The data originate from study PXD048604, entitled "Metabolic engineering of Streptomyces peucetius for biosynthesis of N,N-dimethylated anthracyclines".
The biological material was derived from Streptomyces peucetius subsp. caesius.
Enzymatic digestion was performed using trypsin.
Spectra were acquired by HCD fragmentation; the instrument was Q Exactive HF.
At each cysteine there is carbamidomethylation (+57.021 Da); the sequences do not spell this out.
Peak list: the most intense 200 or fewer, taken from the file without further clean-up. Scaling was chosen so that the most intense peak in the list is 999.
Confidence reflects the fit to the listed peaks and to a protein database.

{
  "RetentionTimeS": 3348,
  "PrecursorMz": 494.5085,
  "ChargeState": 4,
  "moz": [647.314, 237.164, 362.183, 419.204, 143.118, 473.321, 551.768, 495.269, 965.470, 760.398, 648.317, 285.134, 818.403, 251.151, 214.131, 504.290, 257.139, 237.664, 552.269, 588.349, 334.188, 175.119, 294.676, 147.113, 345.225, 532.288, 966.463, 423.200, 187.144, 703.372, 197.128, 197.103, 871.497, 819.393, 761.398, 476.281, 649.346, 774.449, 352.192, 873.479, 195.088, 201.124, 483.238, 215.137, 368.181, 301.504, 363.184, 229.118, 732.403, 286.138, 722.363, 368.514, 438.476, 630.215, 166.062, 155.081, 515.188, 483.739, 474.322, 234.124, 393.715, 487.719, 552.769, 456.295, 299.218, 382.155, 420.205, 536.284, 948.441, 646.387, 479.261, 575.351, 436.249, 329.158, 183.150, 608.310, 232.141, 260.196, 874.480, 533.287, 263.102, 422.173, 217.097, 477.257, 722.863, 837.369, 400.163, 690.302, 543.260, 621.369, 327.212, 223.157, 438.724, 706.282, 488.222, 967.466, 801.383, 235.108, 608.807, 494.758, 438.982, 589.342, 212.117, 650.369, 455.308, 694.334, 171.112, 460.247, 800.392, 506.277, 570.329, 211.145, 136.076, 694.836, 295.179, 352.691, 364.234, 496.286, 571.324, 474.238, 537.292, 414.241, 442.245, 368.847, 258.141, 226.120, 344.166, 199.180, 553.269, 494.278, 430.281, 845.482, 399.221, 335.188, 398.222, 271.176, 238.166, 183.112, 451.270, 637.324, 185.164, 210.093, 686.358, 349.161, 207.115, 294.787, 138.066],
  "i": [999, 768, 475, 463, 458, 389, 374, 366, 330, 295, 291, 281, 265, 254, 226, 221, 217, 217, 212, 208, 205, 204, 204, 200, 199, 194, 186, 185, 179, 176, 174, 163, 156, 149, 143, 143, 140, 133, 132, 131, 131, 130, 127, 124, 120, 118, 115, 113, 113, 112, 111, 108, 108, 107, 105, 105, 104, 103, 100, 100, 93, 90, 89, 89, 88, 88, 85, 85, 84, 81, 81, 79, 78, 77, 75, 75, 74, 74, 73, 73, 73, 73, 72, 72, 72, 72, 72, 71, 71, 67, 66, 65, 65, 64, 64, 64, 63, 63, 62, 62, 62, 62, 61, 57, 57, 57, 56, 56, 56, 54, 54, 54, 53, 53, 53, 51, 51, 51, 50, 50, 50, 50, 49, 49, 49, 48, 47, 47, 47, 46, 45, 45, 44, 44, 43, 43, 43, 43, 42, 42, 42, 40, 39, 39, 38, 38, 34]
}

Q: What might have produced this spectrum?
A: [Gln->pyro-Glu]-QIHGIDLLHFDDDGRIK - confident, 99%

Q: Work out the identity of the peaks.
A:
* 147.113 = y1+
* 260.196 = y2+
* 473.321 = y4+
* 237.164 = y4++
* 588.349 = y5+
* 294.676 = y5++
* 703.372 = y6+
* 352.192 = y6++
* 818.403 = y7+
* 965.470 = y8+
* 483.238 = y8++
* 551.768 = y9++
* 368.181 = y9+++
* 608.310 = y10++
* 722.363 = y12++
* 438.476 = y15++++
* 362.183 = b3+
* 419.204 = b4+
* 532.288 = b5+
* 647.314 = b6+
* 760.398 = b7+
* 873.479 = b8+
* 694.334 = b12++
* 455.308 = y4-H2O+
* 456.295 = y4-NH3+
* 570.329 = y5-H2O+
* 571.324 = y5-NH3+
* 800.392 = y7-H2O+
* 801.383 = y7-NH3+
* 948.441 = y8-NH3+
* 474.238 = y8-H2O++
* 543.260 = y9-NH3++
* 207.115 = b2-H2O+
* 197.128 = a2+
* 334.188 = a3+
* 504.290 = a5+
* 732.403 = a7+
* 143.118 = int(GI-CO)
* 171.112 = int(GI)
* 195.088 = int(HG)
* 201.124 = int(ID-CO)
* 214.131 = int(GR)
* 223.157 = int(IH-CO)
* 229.118 = int(ID)
* 235.108 = int(FD-CO)
* 251.151 = int(IH)
* 257.139 = int(HF-CO)
* 263.102 = int(FD)
* 285.134 = int(HF)
* 286.138 = int(GID)
* 327.212 = int(GRI)
* 329.158 = int(DGR)
* 364.234 = int(LLH)
* 398.222 = int(LHF)
* 399.221 = int(GIDL)
* 400.163 = int(HFD)
* 423.200 = int(HGID)
* 479.261 = int(DLLH)
* 515.188 = int(HFDD)
* 237.664 = y4++ M+1
* 238.166 = y4++ M+2
* 258.141 = int(HF-CO) M+1
* 295.179 = y5++ M+1
* 335.188 = a3+ M+1
* 352.691 = y6++ M+1
* 363.184 = b3+ M+1
* 368.514 = y9+++ M+1
* 368.847 = y9+++ M+2
* 420.205 = b4+ M+1
* 438.724 = y15++++ M+1
* 474.322 = y4+ M+1
* 483.739 = y8++ M+1
* 533.287 = b5+ M+1
* 552.269 = y9++ M+1
* 552.769 = y9++ M+2
* 553.269 = y9++ M+3
* 608.807 = y10++ M+1
* 648.317 = b6+ M+1
* 694.836 = b12++ M+1
* 722.863 = y12++ M+1
* 761.398 = b7+ M+1
* 874.480 = b8+ M+1